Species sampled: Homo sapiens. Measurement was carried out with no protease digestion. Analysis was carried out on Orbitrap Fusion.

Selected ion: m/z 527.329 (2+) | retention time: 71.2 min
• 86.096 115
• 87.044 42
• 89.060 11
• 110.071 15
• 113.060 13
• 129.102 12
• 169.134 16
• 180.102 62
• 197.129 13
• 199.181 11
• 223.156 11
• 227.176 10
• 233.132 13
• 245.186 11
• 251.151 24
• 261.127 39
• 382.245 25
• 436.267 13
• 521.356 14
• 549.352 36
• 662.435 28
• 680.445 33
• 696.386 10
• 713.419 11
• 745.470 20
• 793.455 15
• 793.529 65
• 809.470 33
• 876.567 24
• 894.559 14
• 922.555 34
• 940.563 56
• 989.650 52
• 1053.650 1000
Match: IM(+15.99)LGKIHLL (0.99)
Formula: C49H88N12O11S
Calculated mass: 1052.6416 Da
Share of listed intensity explained: 81%
From protein: BBSome complex member BBS4 (BBS4, Q96RK4)
Residues: 172-180
Species: Homo sapiens
Measured neutral mass: 1052.643 Da
Labelled peaks:
245.186  y2
382.245  y3
680.445  y6
793.529  y7
940.563  y8
261.127  b2
809.470  b7
922.555  b8
227.176  y2-H2O
876.567  y8-CH4SO
197.129  b2-CH4SO
745.470  b7-CH4SO
233.132  a2
894.559  a8
1053.650  prec
436.267  internal-GKIH
86.096  immonium L/I
110.071  immonium H